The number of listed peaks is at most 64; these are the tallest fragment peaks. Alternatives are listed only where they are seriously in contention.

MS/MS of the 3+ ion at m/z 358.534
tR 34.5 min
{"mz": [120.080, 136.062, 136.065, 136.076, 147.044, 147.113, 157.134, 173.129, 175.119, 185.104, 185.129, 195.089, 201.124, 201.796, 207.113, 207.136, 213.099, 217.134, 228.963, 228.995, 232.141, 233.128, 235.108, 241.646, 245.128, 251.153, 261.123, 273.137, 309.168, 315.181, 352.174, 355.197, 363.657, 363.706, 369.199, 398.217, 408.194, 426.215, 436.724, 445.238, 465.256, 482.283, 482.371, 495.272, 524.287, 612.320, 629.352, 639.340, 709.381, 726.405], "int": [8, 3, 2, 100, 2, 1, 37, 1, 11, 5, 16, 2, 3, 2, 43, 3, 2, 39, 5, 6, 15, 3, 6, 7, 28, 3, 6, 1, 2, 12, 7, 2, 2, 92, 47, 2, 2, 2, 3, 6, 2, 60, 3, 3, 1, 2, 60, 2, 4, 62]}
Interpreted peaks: 175.119 -> y1; 232.141 -> y2; 369.199 -> y3; 185.104 -> y3 2+; 482.283 -> y4; 241.646 -> y4 2+; 629.352 -> y5; 315.181 -> y5 2+; 726.405 -> y6; 363.706 -> y6 2+; 185.129 -> b2; 352.174 -> y3-NH3; 465.256 -> y4-NH3; 612.320 -> y5-NH3; 709.381 -> y6-NH3; 355.197 -> y6-NH3 2+; 436.724 -> y7-NH3 2+; 157.134 -> a2; 195.089 -> int. HG; 207.113 -> int. AY-CO; 217.134 -> int. PF-CO; 233.128 -> int. YP-CO; 235.108 -> int. AY; 245.128 -> int. PF; 251.153 -> int. IH; 261.123 -> int. YP; 398.217 -> int. FIH; 408.194 -> int. YPF; 495.272 -> int. PFIH; 120.080 -> imm. F; 136.076 -> imm. Y
Top candidate: LAYPFIHGR
P(correct): 99%
Modified residues: none; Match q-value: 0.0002; Precursor neutral mass: 1072.580 Da; Residues the ladder does not order: L1-A2

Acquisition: Experimental condition: organism: Metallosphaera javensis and Candidatus Micrarchaeota ARM-1; material: whole cells; treatment: co-culture with symbiont ARM-1. The digesting enzyme was trypsin. Note that the data were acquired on Orbitrap Exploris 480 with HCD fragmentation.